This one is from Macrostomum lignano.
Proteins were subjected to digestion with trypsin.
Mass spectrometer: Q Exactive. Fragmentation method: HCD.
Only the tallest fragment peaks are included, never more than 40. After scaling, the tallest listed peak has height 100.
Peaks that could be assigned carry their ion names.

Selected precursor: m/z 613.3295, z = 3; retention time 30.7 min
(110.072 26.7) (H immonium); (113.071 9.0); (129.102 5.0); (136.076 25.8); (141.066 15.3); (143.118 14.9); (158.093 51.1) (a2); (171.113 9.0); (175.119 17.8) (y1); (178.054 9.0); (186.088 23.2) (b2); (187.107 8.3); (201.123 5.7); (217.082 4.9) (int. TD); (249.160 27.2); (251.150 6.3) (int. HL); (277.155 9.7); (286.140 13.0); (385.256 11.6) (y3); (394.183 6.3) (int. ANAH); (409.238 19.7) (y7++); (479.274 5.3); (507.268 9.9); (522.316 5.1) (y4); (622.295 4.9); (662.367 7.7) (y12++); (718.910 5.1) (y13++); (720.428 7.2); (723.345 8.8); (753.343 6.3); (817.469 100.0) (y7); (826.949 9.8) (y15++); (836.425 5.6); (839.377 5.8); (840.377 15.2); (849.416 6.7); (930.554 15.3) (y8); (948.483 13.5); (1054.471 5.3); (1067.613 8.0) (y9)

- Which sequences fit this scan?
  NATDIANAHLPPTHPIR
Estimated confidence: 99%

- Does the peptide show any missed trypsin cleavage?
  Count: 0.